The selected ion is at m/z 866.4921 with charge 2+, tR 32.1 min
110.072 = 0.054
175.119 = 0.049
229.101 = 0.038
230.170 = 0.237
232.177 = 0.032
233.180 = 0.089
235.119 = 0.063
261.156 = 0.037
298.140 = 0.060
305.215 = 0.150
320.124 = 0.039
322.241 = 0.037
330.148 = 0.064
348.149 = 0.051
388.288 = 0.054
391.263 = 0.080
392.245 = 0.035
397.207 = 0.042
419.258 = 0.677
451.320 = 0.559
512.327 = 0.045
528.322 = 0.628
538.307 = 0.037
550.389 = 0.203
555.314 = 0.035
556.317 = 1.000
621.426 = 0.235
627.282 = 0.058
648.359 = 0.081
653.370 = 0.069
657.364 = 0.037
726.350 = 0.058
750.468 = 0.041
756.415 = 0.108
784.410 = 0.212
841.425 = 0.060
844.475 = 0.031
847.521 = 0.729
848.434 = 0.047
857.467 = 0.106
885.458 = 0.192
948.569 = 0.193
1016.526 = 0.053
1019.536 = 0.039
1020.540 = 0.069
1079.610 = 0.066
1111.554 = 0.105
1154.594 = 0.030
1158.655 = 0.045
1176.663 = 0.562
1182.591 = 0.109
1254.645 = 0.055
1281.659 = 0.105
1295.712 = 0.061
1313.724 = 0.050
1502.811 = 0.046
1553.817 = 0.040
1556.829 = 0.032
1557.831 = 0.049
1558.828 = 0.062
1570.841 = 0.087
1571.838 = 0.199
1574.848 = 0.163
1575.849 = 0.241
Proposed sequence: [TMTpro]-NHPMTPEAVK[TMTpro]
Match probability: 99%
PTMs: a TMTpro tag on the N-terminus and a TMTpro tag on K10
Elemental formula: C64[13C]14H128N16[15N]4O21S
Calculated mass: 1730.9635 Da
Matched intensity: 77%
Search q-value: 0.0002
Source protein: Peroxisomal multifunctional enzyme type 2 (HSD17B4, P51659)
Position in protein: 261-270
Organism: Homo sapiens
Observed mass: 1730.970 Da
Stretches of unproven order: none
Ion assignments: 110.072 [imm(H)] | 229.101 [int(PM)] | 235.119 [int(HP)] | 298.140 [int(PEA)] | 305.215 [whole tag] | 330.148 [int(PMT)] | 391.263 [a1] | 397.207 [int(PEAV)] | 419.258 [b1] | 451.320 [y1] | 528.322 [a2] | 538.307 [b2-18] | 550.389 [y2] | 556.317 [b2] | 621.426 [y3] | 627.282 [int(PMTPEA)] | 648.359 [y9-18^2] | 653.370 [b3] | 657.364 [y9^2] | 750.468 [y4] | 756.415 [a4] | 784.410 [b4] | 847.521 [y5] | 857.467 [a5] | 885.458 [b5] | 948.569 [y6] | 1079.610 [y7] | 1111.554 [b7] | 1154.594 [a8] | 1158.655 [y8-18] | 1176.663 [y8] | 1182.591 [b8] | 1281.659 [b9] | 1295.712 [y9-18] | 1313.724 [y9]

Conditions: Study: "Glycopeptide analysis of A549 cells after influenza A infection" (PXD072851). Recorded for this sample: organism: Homo sapiens; influenza A virus; strain: A549; material: cells; fraction: F14. The peptides come from proteins digested with trypsin. These are HCD spectra.